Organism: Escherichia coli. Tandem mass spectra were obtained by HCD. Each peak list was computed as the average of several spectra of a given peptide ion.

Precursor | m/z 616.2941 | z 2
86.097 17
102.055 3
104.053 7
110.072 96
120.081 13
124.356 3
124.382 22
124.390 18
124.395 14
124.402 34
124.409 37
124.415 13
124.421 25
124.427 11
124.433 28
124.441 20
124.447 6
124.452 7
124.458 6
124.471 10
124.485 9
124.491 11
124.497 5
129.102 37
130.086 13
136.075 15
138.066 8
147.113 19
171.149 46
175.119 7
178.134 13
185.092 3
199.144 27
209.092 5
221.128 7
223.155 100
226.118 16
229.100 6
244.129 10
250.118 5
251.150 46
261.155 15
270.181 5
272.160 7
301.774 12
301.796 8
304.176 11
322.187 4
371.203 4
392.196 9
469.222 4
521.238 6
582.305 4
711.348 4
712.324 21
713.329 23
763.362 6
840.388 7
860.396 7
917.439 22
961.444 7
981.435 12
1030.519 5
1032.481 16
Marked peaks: {"86.097": "imm(L/I)", "102.055": "imm(E)", "104.053": "imm(M)", "110.072": "imm(H)", "129.102": "y1-H2O", "130.086": "y1-NH3", "147.113": "y1", "223.155": "a2", "244.129": "y2-NH3", "251.150": "b2", "261.155": "y2", "304.176": "b3-H2O", "322.187": "b3", "392.196": "y3", "469.222": "b4", "521.238": "y4", "582.305": "b5", "711.348": "b6", "763.362": "y6", "840.388": "b7", "917.439": "y8-CH4SO", "981.435": "y8", "1030.519": "y9-CH4SO"}
First choice: HIAM[Oxidation]LEEMNK, probability 99%
Modifications: oxidation on M4; Molecular formula: C51H86N14O17S2; Monoisotopic mass: 1230.5737 Da; Intensity explained: 45%; Bonds covered: 8 of 9; Source protein: sn-glycerol-3-phosphate-binding periplasmic protein UgpB (ugpB, P0AG80); Position in protein: 233-242; Organism: Escherichia coli